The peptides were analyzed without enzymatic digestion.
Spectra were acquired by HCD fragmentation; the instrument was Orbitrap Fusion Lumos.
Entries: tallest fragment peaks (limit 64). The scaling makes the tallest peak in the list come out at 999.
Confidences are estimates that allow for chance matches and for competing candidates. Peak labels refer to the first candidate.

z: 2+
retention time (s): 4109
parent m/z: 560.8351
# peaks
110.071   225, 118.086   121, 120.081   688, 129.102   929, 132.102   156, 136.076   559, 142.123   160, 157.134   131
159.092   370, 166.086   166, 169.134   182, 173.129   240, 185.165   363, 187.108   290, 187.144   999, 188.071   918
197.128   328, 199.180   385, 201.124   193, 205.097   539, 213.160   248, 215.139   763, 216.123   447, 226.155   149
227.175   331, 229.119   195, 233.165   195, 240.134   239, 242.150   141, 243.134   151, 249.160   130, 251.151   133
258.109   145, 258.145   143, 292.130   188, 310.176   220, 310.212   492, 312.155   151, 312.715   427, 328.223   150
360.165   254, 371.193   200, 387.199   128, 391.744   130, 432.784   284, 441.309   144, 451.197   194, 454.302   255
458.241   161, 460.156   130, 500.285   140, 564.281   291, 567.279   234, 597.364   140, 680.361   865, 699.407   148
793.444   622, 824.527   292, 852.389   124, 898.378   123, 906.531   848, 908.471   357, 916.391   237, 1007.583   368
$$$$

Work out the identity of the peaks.
Y immonium 136.076
a2 187.144
b2-H2O 197.128
b2 215.139
y2 310.176
b3-H2O 310.212
b3 328.223
int LQE 371.193
b4 441.309
y4 567.279
y5 680.361
y6 793.444
y7 906.531
y8 1007.583

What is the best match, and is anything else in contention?
LTLILQEKY
Est. probability: 99%

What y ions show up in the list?
y2, y4, y5, y6, y7 and y8.

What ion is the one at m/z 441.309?
Peak m/z 441.309 -> b4: the first 4 residues (LTLI), charge 1+.